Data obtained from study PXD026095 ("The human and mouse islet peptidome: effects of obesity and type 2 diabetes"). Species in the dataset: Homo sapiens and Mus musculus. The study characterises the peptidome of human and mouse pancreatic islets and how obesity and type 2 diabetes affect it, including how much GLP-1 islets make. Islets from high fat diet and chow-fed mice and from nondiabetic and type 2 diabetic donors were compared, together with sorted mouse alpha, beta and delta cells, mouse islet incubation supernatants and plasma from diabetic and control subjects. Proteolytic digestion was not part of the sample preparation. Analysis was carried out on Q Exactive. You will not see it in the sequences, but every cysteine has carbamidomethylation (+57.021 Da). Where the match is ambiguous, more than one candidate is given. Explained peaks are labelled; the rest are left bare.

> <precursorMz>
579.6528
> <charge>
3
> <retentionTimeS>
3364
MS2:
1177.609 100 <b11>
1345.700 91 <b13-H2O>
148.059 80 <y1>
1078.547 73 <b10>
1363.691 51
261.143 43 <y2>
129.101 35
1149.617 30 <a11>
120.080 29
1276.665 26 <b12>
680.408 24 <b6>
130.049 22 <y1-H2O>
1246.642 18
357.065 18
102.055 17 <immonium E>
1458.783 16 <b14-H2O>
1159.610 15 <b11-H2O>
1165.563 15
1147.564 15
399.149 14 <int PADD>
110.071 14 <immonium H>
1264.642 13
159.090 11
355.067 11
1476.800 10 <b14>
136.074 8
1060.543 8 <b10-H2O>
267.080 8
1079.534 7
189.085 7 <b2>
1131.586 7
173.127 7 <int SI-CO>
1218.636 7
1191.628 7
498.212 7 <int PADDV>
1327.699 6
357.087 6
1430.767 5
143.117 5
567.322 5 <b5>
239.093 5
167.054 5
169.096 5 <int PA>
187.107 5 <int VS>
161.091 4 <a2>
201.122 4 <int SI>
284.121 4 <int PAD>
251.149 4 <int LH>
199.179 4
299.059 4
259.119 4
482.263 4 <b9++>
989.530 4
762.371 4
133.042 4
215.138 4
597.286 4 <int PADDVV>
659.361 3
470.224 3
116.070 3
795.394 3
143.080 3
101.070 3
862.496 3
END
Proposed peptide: STKLHLPADDVVSIIE (99%)
Mods: none; Elemental formula: C77H129N19O26; Calculated mass: 1735.9356 Da; Mass error: +0.5 ppm; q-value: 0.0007; Observed mass: 1735.937 Da